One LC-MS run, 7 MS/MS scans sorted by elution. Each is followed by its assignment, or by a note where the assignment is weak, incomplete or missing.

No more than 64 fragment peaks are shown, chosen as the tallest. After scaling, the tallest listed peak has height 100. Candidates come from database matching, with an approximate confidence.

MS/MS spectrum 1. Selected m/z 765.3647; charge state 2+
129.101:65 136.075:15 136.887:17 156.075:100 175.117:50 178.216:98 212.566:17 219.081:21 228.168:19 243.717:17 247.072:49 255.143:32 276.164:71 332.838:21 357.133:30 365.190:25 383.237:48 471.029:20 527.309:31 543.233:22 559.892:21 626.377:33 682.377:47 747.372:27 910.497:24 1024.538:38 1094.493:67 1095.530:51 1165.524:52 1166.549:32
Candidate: MDSTANEVEAVKVH
Conf.: 99%
Other possibilities: none
Fragment annotation: 156.08 = y1 | 219.08 = a2 | 247.07 = b2 | 255.14 = y2 | 383.24 = y3 | 682.38 = y6 | 910.50 = y8 | 1024.54 = y9

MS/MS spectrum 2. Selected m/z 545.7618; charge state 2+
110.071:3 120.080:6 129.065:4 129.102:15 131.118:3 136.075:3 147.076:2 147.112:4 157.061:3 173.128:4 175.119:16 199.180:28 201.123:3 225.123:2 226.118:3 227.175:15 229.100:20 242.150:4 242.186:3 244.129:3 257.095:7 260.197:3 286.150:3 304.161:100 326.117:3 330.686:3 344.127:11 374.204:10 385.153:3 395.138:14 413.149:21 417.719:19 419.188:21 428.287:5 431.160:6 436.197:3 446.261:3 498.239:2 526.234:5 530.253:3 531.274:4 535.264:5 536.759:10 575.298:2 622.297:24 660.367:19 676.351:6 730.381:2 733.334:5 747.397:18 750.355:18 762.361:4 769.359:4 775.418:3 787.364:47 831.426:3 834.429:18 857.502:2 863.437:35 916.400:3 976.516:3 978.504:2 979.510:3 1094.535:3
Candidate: C[+39.9949]LSSLKDER
Conf.: 75%
Other possibilities: none
Fragment annotation: 173.13 = internal LS-CO | 175.12 = y1 | 201.12 = internal LS | 229.10 = a2 | 242.19 = internal LK | 244.13 = internal KD | 257.10 = b2 | 286.15 = y2-H2O | 304.16 = y2 | 326.12 = b3-H2O | 330.69 = y5++ | 344.13 = b3 | 374.20 = y6++ | 413.15 = b4-H2O | 417.72 = y7++ | 419.19 = y3 | 431.16 = b4 | 526.23 = b5-H2O | 530.25 = y4-NH3 | 536.76 = p-H2O++ | 660.37 = y5 | 747.40 = y6 | 769.36 = b7-H2O | 787.36 = b7 | 834.43 = y7 | 916.40 = b8

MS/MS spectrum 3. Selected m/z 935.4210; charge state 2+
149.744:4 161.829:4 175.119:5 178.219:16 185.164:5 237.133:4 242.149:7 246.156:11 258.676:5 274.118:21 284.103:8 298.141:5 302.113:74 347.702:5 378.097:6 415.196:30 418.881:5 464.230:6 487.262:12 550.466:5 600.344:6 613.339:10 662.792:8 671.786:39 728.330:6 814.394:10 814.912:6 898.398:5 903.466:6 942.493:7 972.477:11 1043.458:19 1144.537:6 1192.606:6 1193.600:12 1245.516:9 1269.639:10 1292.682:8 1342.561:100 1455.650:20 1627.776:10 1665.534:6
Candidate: not identified

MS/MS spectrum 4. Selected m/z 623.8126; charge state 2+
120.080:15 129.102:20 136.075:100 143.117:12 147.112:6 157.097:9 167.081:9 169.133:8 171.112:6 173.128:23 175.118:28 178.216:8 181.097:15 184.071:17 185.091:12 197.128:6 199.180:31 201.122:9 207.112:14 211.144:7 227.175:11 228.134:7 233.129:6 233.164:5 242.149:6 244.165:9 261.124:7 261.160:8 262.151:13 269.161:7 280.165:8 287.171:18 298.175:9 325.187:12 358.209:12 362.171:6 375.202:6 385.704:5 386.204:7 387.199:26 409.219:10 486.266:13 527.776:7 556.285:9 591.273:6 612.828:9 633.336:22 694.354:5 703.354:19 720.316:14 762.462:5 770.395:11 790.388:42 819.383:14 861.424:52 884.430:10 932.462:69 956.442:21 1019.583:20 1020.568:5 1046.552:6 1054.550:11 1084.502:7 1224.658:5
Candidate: GSGLAASFFSFR
Conf.: 99%
Other possibilities: none
Fragment annotation: 120.08 = immonium F | 175.12 = y1 | 184.07 = b3-H2O | 242.15 = internal GLA | 358.21 = a5 | 386.20 = b5 | 409.22 = y3 | 556.29 = y4 | 703.35 = y5 | 790.39 = y6 | 861.42 = y7 | 932.46 = y8

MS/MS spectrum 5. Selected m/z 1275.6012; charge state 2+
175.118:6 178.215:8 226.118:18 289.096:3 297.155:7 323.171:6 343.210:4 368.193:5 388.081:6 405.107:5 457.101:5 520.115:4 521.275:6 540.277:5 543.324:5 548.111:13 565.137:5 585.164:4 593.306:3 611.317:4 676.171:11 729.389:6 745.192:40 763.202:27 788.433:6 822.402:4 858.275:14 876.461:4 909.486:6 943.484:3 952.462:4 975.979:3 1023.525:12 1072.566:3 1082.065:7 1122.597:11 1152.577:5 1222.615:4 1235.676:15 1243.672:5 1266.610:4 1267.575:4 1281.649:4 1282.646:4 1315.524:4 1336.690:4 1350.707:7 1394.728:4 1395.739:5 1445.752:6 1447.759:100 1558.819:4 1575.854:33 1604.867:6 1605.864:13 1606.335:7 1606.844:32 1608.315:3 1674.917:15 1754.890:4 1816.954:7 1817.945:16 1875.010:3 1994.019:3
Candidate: C[+39.9949]EDC[+57.0215]QSLVKPDIVFFGESLPAR
Conf.: 70%
Other possibilities: none
Fragment annotation: 175.12 = y1 | 289.10 = internal C[+57.0215]Q | 343.21 = y3 | 388.08 = b3 | 405.11 = internal EDC[+57.0215] | 520.12 = a4 | 543.32 = y5 | 548.11 = b4 | 676.17 = b5 | 729.39 = y7 | 745.19 = b6-H2O | 763.20 = b6 | 788.43 = y14++ | 858.28 = b7-H2O | 876.46 = y8 | 1023.53 = y9 | 1082.07 = y19++ | 1122.60 = y10 | 1235.68 = y11 | 1266.61 = p-H2O++ | 1315.52 = b11 | 1350.71 = y12 | 1447.76 = y13 | 1558.82 = y14-NH3 | 1575.85 = y14 | 1674.92 = y15

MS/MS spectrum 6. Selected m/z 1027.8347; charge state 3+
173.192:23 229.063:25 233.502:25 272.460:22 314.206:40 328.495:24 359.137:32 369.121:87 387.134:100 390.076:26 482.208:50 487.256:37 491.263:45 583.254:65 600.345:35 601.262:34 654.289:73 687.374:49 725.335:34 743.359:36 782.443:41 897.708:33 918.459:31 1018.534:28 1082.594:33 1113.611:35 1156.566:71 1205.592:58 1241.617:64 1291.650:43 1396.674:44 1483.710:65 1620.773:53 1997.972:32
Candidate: MN[-17.0265]GTLTAVESFLTIHSGPEGLSIHDGTWK
Conf.: 40%
Other possibilities: none
Fragment annotation: 229.06 = b2 | 314.21 = internal LSI | 359.14 = a4 | 369.12 = b4-H2O | 387.13 = b4 | 482.21 = b5-H2O | 491.26 = y4 | 583.25 = b6-H2O | 601.26 = b6 | 654.29 = b7-H2O | 725.34 = y6-H2O | 743.36 = y6 | 1205.59 = y22++ | 1291.65 = y24++ | 1396.67 = y13 | 1483.71 = y14 | 1620.77 = y15

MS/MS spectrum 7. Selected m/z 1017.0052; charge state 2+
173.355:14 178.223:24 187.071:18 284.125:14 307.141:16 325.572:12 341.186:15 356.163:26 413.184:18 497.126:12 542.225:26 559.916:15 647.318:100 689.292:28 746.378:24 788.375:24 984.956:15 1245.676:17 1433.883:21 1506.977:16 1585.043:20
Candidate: C[+39.9949]LVGEFVSDALLVPDKC[+57.0215]K
Conf.: 40%
Other possibilities: none
Fragment annotation: 187.07 = internal GE | 307.14 = y2 | 356.16 = b3 | 413.18 = b4 | 542.23 = b5 | 647.32 = y5 | 689.29 = b6 | 746.38 = y6 | 788.38 = b7

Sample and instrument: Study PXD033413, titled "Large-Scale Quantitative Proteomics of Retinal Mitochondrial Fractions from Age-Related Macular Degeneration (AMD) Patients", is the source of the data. Sample species: Homo sapiens. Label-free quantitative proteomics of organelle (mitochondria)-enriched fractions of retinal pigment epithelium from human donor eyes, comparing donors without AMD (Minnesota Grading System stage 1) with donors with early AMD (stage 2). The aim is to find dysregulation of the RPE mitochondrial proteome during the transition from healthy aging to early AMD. Protein cleavage by trypsin. Instrument used: Orbitrap Fusion Lumos.